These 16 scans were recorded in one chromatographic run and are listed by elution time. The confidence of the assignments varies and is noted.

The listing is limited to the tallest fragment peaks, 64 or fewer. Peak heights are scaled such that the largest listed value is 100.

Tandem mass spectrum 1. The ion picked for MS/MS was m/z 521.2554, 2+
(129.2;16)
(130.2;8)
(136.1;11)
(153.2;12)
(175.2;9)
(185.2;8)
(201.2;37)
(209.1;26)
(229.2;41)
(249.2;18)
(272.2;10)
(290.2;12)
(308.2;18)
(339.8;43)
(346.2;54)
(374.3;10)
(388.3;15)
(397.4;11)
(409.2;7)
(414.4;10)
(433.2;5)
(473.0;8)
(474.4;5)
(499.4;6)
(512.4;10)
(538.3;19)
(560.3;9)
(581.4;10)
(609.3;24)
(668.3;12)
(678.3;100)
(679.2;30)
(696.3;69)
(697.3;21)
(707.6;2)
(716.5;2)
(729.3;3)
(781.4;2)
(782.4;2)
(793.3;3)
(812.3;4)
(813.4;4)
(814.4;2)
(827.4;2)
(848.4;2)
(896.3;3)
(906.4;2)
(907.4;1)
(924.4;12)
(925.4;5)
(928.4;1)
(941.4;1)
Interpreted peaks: 249.2 [y2] | 346.2 [y3] | 433.2 [y4] | 209.1 [b2] | 308.2 [b3] | 409.2 [b4] | 538.3 [b5] | 609.3 [b6] | 696.3 [b7] | 793.3 [b8] | 397.4 [b8++] | 924.4 [b9] | 716.5 [y7-H2O] | 290.2 [b3-H2O] | 678.3 [b7-H2O] | 906.4 [b9-H2O] | 512.4 [p-H2O++] | 679.2 [b7-H2O M+1] | 697.3 [b7 M+1] | 925.4 [b9 M+1]
Hits:
1) HAVTEASPMV (confidence 0.99)

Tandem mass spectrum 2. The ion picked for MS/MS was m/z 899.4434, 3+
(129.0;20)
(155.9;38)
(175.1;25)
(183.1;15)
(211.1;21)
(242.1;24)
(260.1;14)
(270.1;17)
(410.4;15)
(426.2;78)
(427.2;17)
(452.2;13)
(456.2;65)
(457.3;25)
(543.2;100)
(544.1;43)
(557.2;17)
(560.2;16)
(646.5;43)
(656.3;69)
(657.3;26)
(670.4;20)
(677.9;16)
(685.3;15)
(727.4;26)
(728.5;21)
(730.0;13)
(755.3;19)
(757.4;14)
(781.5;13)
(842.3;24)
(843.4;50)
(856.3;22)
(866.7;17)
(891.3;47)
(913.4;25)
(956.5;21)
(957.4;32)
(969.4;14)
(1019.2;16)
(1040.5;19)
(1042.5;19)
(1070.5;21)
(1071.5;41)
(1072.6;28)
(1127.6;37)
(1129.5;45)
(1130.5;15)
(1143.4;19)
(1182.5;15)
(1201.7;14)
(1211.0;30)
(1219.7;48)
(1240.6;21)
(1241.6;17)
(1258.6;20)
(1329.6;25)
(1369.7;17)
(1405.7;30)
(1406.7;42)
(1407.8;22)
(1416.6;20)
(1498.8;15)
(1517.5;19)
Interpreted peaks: 175.1 [y1] | 456.2 [y4] | 543.2 [y5] | 656.3 [y6] | 727.4 [y7] | 842.3 [y8] | 956.5 [y9] | 1070.5 [y10] | 260.1 [b3] | 557.2 [b6] | 969.4 [b9] | 1040.5 [b10] | 1127.6 [b11] | 1240.6 [b12] | 1369.7 [b13] | 270.1 [y2-H2O] | 242.1 [b3-H2O] | 685.3 [b13++ or a7] | 457.3 [y4 M+1] | 544.1 [y5 M+1] | 657.3 [y6 M+1] | 1241.6 [b12 M+1]
Hits:
1) ASTPAQ[+0.9840]RQQASLEEQNNDALSPAIR (confidence 0.35)
2) ASTPAQRQQ[+0.9840]ASLEEQNNDALSPAIR (confidence 0.30)
3) ASTPAQRQ[+0.9840]QASLEEQNNDALSPAIR (confidence 0.30)
Positional isomers that this scan does not fully resolve.

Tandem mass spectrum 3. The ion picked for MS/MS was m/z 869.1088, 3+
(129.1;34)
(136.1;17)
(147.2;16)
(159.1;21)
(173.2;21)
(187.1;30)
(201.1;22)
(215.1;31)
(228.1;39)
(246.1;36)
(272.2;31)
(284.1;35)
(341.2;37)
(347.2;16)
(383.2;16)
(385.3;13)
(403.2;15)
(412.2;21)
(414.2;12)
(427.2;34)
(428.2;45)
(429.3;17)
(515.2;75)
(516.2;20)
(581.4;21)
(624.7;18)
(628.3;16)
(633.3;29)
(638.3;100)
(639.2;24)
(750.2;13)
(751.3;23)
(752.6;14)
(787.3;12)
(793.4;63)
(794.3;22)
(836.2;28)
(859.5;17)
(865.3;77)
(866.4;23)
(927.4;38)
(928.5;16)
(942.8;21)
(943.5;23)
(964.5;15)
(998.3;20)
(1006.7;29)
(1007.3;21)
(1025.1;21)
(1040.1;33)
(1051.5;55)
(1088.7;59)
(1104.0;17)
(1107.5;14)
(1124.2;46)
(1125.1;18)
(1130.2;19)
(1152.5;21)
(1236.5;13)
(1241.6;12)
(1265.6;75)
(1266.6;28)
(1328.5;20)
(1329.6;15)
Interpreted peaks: 147.2 [y1] | 347.2 [y3] | 515.2 [y5] | 628.3 [y6] | 927.4 [y9] | 1241.6 [y12] | 1328.5 [y13] | 942.8 [y19++] | 1007.3 [y20++] | 1088.7 [y21++] | 1124.2 [y22++] | 159.1 [b2] | 246.1 [b3] | 836.2 [b8] | 1107.5 [b11] | 1130.2 [b23++] | 129.1 [y1-H2O] | 228.1 [b3-H2O] | 341.2 [b4-H2O] | 412.2 [b5-H2O] | 136.1 [immonium Y] | 516.2 [y5 M+1] | 928.5 [y9 M+1] | 1329.6 [y13 M+1]
Hits:
1) SASLAYQN[+0.9840]AVTAVSEGKPDSIPAAEK (confidence 0.70)
2) SASLAYQ[+0.9840]NAVTAVSEGKPDSIPAAEK (confidence 0.20)
Positional isomers that this scan does not fully resolve.

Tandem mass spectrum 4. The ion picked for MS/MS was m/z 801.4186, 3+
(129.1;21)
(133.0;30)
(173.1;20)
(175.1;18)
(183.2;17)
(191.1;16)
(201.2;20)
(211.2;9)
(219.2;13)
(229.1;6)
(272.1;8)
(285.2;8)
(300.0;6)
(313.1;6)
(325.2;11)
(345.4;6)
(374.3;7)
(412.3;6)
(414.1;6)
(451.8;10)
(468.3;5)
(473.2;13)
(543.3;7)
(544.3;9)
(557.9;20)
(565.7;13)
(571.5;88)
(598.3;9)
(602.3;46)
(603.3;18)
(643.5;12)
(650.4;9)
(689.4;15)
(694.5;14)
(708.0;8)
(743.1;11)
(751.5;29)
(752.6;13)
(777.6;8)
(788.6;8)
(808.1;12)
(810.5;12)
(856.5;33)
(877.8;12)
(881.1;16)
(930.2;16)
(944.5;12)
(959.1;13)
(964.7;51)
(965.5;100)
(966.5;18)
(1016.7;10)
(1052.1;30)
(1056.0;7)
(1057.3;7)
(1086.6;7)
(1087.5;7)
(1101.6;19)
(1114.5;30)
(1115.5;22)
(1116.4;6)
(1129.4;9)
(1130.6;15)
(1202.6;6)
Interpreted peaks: 175.1 [y1] | 374.3 [y3] | 602.3 [y5] | 689.4 [y6] | 345.4 [y6++] | 788.6 [y7] | 451.8 [y8++] | 1114.5 [y10] | 557.9 [y10++] | 694.5 [y12++] | 751.5 [y13++] | 808.1 [y14++] | 856.5 [y15++] | 571.5 [y15+++] | 965.5 [y17++] | 643.5 [b11++] | 229.1 [y2-NH3] | 603.3 [y5 M+1] | 1115.5 [y10 M+1]
Hits:
1) GQQRFAPLNSWPDNVSLDKAR at M+3 (confidence 0.98)

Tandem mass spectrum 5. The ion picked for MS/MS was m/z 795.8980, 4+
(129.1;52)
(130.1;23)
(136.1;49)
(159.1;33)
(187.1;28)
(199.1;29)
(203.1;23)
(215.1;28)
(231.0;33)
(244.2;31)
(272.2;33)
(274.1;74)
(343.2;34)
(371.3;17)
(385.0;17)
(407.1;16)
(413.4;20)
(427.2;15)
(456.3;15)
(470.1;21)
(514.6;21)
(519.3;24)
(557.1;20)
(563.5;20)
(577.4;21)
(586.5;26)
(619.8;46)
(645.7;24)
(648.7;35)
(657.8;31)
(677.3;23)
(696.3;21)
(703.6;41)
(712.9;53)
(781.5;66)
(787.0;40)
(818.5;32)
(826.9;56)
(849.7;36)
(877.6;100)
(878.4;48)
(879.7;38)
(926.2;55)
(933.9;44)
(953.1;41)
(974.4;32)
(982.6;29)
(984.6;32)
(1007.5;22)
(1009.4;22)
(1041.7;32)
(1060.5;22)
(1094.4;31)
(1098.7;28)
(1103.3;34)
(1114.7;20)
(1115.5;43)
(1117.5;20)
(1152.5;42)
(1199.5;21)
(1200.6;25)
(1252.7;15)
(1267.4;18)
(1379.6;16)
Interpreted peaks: 274.1 [y2] | 696.3 [y6] | 619.8 [y11++] | 677.3 [y12++] | 712.9 [y13++] | 826.9 [y15++] | 877.6 [y16++] | 933.9 [y17++] | 657.8 [b12++] | 586.5 [b16+++] | 371.3 [y3-H2O] | 456.3 [a4] | 984.6 [b9 or y18++] | 1098.7 [b10 or b21-H2O++]
Hits:
1) KFAHSN[+0.9840]GQLNDTLTEVADGTLRDLGHDVR (confidence 0.40)
2) KFAHSNGQLN[+0.9840]DTLTEVADGTLRDLGHDVR (confidence 0.35)
3) KFAHSNGQLNDTLTEVADGTLRDLGHDVR at M+1 (confidence 0.10)

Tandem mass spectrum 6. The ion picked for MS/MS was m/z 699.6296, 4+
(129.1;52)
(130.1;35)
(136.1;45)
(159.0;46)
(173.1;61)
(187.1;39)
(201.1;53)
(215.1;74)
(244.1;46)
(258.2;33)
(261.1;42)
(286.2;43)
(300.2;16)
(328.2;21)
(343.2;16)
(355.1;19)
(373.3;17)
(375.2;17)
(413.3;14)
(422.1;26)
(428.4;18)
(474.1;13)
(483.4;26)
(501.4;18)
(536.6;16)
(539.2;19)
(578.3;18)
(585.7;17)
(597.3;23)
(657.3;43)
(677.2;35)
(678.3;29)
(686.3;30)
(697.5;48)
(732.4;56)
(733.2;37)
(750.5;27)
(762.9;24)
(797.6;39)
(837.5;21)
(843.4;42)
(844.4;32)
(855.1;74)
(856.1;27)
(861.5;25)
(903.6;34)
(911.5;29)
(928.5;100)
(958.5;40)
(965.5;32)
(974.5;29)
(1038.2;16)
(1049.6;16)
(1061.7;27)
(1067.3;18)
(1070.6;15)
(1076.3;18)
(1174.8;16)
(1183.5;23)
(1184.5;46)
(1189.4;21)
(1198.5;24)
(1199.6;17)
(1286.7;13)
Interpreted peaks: 244.1 [y2] | 965.5 [y9] | 483.4 [y9++] | 732.4 [y14++] | 855.1 [y17++] | 911.5 [y18++] | 750.5 [y22+++] | 1198.5 [y23++] | 837.5 [y24+++] | 286.2 [b2] | 129.1 [y1-H2O] | 355.1 [y3-NH3] | 258.2 [a2] | 159.0 [immonium W]
Hits:
1) VWIFKGEILGGMAAVEQPEKPAAQPK at M+1 (confidence 0.75)

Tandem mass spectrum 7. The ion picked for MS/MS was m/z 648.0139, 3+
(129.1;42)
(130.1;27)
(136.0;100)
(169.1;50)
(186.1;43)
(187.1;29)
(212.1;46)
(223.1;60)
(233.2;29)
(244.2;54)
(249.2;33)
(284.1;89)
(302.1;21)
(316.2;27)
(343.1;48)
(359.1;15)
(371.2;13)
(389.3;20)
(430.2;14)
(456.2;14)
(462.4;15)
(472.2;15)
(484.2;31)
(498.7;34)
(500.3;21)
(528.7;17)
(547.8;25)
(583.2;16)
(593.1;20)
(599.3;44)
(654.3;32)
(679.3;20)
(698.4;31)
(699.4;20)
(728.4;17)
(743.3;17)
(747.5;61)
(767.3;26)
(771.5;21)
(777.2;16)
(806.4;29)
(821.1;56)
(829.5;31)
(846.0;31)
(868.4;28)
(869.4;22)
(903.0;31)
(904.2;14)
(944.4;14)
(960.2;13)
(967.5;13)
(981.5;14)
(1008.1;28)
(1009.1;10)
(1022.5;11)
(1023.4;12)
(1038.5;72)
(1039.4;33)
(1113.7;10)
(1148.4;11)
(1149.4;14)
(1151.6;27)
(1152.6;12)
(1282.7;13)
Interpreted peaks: 484.2 [y4] | 583.2 [y5] | 654.3 [y6] | 767.3 [y7] | 868.4 [y8] | 981.5 [y9] | 1038.5 [y10] | 1151.6 [y11] | 1282.7 [y12] | 747.5 [y14++] | 498.7 [y14+++] | 821.1 [y15++] | 547.8 [y15+++] | 302.1 [b3] | 284.1 [b3-H2O] | 472.2 [b9-H2O++] | 528.7 [b10-H2O++] | 1039.4 [y10 M+1] | 1152.6 [y11 M+1]
Hits:
1) STIFPNMIGLTIAVHN[+0.9840]GR (confidence 0.90)

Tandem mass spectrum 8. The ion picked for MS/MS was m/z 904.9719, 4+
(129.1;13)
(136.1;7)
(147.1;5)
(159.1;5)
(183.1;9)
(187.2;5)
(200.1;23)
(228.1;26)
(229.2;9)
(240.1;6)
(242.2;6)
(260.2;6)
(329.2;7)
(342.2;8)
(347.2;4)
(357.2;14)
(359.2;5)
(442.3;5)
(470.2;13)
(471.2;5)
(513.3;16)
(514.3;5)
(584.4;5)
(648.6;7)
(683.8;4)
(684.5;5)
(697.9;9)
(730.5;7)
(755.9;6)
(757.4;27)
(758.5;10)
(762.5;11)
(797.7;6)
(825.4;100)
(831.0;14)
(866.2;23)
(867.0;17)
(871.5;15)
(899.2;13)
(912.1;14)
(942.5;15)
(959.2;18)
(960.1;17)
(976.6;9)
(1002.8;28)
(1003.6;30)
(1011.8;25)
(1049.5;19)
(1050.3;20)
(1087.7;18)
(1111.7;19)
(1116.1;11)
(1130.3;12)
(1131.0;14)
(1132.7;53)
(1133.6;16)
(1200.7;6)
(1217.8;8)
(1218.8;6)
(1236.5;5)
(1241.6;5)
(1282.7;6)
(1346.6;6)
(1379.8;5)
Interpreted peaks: -
Hits: no peptide assigned

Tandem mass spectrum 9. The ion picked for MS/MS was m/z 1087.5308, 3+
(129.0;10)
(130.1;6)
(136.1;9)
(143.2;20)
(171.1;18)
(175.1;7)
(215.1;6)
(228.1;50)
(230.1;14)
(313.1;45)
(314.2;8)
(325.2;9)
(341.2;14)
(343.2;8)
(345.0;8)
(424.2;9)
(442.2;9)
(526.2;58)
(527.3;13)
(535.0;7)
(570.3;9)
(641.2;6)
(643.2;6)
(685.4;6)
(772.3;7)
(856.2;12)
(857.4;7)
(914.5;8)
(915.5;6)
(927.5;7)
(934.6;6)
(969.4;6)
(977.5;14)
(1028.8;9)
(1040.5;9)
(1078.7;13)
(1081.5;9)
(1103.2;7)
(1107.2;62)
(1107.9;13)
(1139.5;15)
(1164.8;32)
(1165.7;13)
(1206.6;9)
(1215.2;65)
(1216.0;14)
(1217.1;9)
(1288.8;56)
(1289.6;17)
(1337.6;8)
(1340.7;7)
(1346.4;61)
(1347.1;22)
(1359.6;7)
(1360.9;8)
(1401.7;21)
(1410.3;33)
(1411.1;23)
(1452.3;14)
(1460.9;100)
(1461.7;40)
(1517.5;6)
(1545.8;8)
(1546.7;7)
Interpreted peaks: 175.1 [y1] | 526.2 [y4] | 641.2 [y5] | 969.4 [y8] | 1040.5 [y9] | 1139.5 [y10] | 977.5 [y18++] | 1078.7 [y20++] | 1107.2 [y21++] | 1164.8 [y22++] | 1215.2 [y23++] | 1288.8 [y24++] | 1346.4 [y25++] | 1410.3 [y26++] | 1460.9 [y27++] | 1517.5 [y28++] | 1545.8 [y29++] | 171.1 [b2] | 228.1 [b3] | 341.2 [b4] | 442.2 [b5] | 570.3 [b6] | 685.4 [b7] | 343.2 [b7++] | 1206.6 [b12] | 424.2 [b5-H2O] | 143.2 [a2] | 1081.5 [p-H2O+++] | 527.3 [y4 M+1]
Hits:
1) VAGITQDFTDGTTTNTGRGLDVAISQN[+0.9840]GFFR (confidence 0.95)

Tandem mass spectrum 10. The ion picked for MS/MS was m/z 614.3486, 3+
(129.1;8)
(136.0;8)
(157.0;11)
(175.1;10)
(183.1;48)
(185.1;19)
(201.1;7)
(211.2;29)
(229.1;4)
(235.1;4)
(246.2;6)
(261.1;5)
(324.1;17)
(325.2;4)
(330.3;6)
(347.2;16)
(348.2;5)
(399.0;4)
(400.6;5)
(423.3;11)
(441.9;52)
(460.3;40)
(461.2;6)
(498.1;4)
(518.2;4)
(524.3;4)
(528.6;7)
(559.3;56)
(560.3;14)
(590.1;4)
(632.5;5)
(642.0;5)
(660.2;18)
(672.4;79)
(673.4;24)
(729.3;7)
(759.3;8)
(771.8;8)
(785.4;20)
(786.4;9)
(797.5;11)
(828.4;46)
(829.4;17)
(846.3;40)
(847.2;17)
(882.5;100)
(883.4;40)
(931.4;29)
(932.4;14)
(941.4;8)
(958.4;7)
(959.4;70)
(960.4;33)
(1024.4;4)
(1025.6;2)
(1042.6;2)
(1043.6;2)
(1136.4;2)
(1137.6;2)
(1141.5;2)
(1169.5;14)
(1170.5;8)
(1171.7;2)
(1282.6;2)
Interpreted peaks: 175.1 [y1] | 246.2 [y2] | 347.2 [y3] | 460.3 [y4] | 559.3 [y5] | 672.4 [y6] | 785.4 [y7] | 882.5 [y8] | 441.9 [y8++] | 498.1 [y9++] | 660.2 [b5] | 759.3 [b6] | 846.3 [b7] | 959.4 [b8] | 528.6 [b9++] | 1169.5 [b10] | 1282.6 [b11] | 642.0 [b11++] | 157.0 [y1-H2O] | 229.1 [y2-NH3] | 941.4 [b8-H2O] | 931.4 [a8] | 828.4 [y15++ or b7-H2O] | 461.2 [y4 M+1] | 560.3 [y5 M+1] | 673.4 [y6 M+1] | 786.4 [y7 M+1] | 847.2 [b7 M+1] | 883.4 [y8 M+1] | 960.4 [b8 M+1] | 1170.5 [b10 M+1]
Hits:
1) WRSN[+0.9840]DVSLPILVLTAR (confidence 0.85)

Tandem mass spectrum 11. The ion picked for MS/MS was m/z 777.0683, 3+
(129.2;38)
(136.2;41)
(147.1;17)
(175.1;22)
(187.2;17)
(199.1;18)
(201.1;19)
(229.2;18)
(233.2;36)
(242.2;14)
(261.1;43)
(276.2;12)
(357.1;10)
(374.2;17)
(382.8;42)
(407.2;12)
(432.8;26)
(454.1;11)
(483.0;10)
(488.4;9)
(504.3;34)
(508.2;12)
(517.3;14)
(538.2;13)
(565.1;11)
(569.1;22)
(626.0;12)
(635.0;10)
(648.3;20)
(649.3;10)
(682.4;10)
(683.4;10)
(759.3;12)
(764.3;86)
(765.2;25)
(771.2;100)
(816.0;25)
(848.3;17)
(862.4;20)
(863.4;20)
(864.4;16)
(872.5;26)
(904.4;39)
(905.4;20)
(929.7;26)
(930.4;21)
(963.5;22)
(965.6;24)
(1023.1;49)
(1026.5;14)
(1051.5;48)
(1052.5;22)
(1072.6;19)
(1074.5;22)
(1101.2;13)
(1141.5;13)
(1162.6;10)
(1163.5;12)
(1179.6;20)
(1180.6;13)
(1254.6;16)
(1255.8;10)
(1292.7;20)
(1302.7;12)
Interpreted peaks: 175.1 [y1] | 538.2 [y4] | 764.3 [y6] | 382.8 [y6++] | 863.4 [y7] | 1026.5 [y8] | 1141.5 [y9] | 1254.6 [y10] | 187.2 [b3++] | 862.4 [b7] | 488.4 [b8++] | 1074.5 [b9] | 1302.7 [b11] | 454.1 [b4-H2O] | 136.2 [immonium Y] | 765.2 [y6 M+1]
Hits:
1) KDEVYLNLVLDYVPETVYR at M+1 (confidence 0.75)

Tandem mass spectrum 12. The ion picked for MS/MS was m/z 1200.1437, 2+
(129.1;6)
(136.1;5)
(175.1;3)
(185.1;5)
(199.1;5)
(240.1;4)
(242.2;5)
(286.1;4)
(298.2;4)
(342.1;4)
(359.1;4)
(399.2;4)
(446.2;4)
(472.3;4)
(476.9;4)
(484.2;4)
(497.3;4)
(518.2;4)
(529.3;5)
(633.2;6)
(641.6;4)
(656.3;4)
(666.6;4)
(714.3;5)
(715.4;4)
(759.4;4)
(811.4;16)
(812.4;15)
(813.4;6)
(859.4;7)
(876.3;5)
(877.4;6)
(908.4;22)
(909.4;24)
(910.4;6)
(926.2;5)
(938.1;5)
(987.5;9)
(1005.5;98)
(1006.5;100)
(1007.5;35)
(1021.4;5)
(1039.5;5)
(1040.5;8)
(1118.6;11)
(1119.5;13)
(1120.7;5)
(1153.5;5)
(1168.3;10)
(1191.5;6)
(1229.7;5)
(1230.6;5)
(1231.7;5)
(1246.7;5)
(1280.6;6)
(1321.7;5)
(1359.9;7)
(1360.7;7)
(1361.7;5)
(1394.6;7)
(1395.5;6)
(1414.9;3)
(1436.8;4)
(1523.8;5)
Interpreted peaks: 714.3 [y6] | 811.4 [y7] | 908.4 [y8] | 1005.5 [y9] | 1118.6 [y10] | 1523.8 [y13] | 185.1 [b2] | 298.2 [b3] | 399.2 [b4] | 656.3 [b6] | 876.3 [b8] | 1039.5 [b9] | 1394.6 [b12] | 129.1 [y1-H2O] | 242.2 [y2-H2O] | 987.5 [y9-H2O] | 1229.7 [y11-H2O] | 859.4 [b8-NH3] | 1021.4 [b9-H2O] | 136.1 [immonium Y] | 1395.5 [b12 M+1]
Hits:
1) LALTEQGYYLQ[+0.9840]LPPPPEDLLK (confidence 0.30)
2) LALTEQ[+0.9840]GYYLQLPPPPEDLLK (confidence 0.10)
3) LALTEQGYYLQLPPPPEDLLK at M+1 (confidence 0.10)

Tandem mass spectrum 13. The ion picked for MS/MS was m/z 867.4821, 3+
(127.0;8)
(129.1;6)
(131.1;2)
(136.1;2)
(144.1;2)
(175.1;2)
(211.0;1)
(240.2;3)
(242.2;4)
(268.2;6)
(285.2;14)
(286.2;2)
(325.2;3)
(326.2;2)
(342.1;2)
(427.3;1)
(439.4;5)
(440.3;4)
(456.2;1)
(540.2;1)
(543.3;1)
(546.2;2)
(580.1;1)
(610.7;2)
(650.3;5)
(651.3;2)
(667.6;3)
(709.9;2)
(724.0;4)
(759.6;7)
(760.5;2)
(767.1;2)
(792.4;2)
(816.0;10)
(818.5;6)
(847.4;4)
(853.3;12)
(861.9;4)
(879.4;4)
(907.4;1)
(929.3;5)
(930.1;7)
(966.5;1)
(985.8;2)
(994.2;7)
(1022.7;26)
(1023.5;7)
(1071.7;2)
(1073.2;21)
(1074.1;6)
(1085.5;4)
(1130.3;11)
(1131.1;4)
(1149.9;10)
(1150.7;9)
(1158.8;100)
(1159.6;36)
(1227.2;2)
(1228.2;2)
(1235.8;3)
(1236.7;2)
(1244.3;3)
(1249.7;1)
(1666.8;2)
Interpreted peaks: 175.1 [y1] | 650.3 [y5] | 667.6 [y11++] | 724.0 [y12++] | 759.6 [y13++] | 816.0 [y14++] | 994.2 [y17++] | 1022.7 [y18++] | 1073.2 [y19++] | 1130.3 [y20++] | 1158.8 [y21++] | 1244.3 [y22++] | 285.2 [b2] | 342.1 [b3] | 456.2 [b4] | 1149.9 [y21-H2O++] | 268.2 [b2-NH3] | 325.2 [b3-NH3] | 853.3 [b16-H2O++ or b16-NH3++] | 136.1 [immonium Y] | 651.3 [y5 M+1]
Hits:
1) LK[+43.0058]GNTGENLLALLEGRLDNVVYR (confidence 0.90)

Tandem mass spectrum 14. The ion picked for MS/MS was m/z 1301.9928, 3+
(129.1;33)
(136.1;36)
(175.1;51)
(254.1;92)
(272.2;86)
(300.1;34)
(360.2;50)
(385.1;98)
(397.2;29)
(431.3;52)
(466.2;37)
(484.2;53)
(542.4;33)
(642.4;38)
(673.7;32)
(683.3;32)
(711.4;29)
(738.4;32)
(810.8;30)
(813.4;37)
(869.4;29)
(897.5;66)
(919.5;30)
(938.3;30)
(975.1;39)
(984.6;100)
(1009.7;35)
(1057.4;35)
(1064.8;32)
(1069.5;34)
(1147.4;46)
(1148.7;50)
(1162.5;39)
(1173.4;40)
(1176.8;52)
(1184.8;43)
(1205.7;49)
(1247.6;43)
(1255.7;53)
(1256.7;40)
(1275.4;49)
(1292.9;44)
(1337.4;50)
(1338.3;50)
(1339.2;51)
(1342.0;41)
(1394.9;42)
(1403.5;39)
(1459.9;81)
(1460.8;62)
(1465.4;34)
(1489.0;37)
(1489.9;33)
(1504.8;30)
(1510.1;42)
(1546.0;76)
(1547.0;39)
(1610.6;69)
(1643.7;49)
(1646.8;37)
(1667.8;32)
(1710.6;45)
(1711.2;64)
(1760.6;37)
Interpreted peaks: 175.1 [y1] | 360.2 [y3] | 431.3 [y4] | 897.5 [y8] | 984.6 [y9] | 1147.4 [y10] | 1459.9 [y13] | 1069.5 [y20++] | 1162.5 [y22++] | 1205.7 [y23++] | 1403.5 [y26++] | 1489.0 [y28++] | 1610.6 [y30++] | 1711.2 [y32++] | 1760.6 [y33++] | 272.2 [b3] | 385.1 [b4] | 484.2 [b5] | 813.4 [b8] | 1173.4 [b23++] | 136.1 [immonium Y]
Hits:
1) ASLLVSNQN[+0.9840]GNMYTSSVYGSLASVLAQYSPQQLAGKR (confidence 0.20)
2) ASLLVSNQNGNMYTSSVYGSLASVLAQ[+0.9840]YSPQQLAGKR (confidence 0.15)
3) ASLLVSNQNGNMYTSSVYGSLASVLAQYSPQQLAGKR at M+1 (confidence 0.05)
4) ASLLVSNQNGN[+0.9840]MYTSSVYGSLASVLAQYSPQQLAGKR (confidence 0.05)

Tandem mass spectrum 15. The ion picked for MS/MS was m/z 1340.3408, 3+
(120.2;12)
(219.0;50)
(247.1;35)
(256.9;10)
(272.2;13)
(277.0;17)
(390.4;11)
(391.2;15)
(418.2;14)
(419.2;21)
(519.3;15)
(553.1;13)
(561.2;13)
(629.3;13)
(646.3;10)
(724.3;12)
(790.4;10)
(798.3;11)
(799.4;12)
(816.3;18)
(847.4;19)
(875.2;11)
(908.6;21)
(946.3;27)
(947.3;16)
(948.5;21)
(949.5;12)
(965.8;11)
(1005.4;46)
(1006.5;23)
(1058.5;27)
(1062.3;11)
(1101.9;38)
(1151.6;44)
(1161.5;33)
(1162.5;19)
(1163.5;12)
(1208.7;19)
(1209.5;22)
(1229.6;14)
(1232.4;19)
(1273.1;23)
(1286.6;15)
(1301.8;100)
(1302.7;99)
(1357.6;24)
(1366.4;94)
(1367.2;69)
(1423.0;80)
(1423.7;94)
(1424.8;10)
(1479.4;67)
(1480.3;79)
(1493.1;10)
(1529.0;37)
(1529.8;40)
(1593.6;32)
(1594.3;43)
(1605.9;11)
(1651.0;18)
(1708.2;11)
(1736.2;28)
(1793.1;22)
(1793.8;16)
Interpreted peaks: 272.2 [y2] | 419.2 [y3] | 561.2 [y5] | 875.2 [y8] | 946.3 [y9] | 965.8 [y18++] | 1058.5 [y20++] | 1151.6 [y22++] | 1209.5 [y23++] | 1301.8 [y25++] | 1366.4 [y26++] | 1423.0 [y27++] | 1479.4 [y28++] | 1593.6 [y30++] | 1736.2 [y33++] | 1793.1 [y34++] | 1229.6 [y35+++] | 247.1 [b2] | 1357.6 [y26-H2O++] | 816.3 [b8-NH3] | 219.0 [a2] | 1101.9 [y21++ or b21++] | 1493.1 [b28-NH3++ or b28-H2O++] | 947.3 [y9 M+1]
Hits:
1) FVSTNGNLEVILEGEDVSGEIRTQEVAN[+0.9840]AASQVAAFPR (confidence 0.60)
2) FVSTNGNLEVILEGEDVSGEIRTQEVANAASQ[+0.9840]VAAFPR (confidence 0.20)
3) FVSTN[+0.9840]GNLEVILEGEDVSGEIRTQEVANAASQVAAFPR (confidence 0.10)
Positional isomers that this scan does not fully resolve.

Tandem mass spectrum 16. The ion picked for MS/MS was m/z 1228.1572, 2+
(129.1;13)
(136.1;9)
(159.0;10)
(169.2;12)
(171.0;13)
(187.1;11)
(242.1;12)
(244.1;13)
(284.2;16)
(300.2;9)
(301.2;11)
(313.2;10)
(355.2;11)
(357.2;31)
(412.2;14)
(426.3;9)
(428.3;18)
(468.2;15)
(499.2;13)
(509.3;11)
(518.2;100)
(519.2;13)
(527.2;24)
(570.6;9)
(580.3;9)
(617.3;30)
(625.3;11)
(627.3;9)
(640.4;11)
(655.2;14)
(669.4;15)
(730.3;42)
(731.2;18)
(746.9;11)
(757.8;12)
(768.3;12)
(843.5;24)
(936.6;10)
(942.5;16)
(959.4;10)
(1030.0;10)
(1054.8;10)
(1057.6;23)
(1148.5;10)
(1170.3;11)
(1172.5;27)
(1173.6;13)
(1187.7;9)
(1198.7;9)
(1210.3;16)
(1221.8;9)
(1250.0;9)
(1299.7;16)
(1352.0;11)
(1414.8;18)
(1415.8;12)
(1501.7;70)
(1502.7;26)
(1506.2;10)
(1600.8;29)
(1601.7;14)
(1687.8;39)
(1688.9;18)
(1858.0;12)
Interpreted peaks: -
Hits: unknown

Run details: Protein digestion was performed with trypsin. Tandem mass spectra were obtained on Orbitrap Fusion by means of HCD fragmentation. Fragment m/z values are accurate only to about 0.5.